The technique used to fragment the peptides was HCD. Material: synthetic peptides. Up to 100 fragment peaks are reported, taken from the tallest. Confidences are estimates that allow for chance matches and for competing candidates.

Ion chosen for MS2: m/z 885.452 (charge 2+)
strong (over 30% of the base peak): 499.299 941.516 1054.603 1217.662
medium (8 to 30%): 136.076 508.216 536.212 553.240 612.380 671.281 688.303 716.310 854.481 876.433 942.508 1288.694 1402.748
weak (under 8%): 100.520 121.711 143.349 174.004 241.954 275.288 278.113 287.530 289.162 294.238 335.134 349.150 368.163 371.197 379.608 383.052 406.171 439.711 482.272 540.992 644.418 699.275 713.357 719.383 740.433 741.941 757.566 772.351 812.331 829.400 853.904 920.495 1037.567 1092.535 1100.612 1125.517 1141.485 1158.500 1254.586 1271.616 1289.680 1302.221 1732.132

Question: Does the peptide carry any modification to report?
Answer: Modifications to report: none.

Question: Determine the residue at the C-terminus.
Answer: Arginine, R.

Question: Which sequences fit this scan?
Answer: FGYNAYLSNQLPLNR
Posterior probability: 99%

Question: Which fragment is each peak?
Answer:
136.076: immonium Y
278.113: int YN
289.162: y2
335.134: int GYN
349.150: int YNA
368.163: b3
406.171: int GYNA
482.272: y4-17
499.299: y4
536.212: b5-17
553.240: b5
612.380: y5
699.275: b6-17
716.310: b6
740.433: y6
829.400: b7
854.481: y7
876.433: parent-18^2
941.516: y8
1037.567: y9-17
1054.603: y9
1141.485: b10-17
1158.500: b10
1217.662: y10
1254.586: b11-17
1271.616: b11
1288.694: y11
1402.748: y12

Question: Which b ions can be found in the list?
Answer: b3, b5, b6, b7, b10 and b11.

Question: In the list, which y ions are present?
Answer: y2, y4, y5, y6, y7, y8, y9, y10, y11 and y12.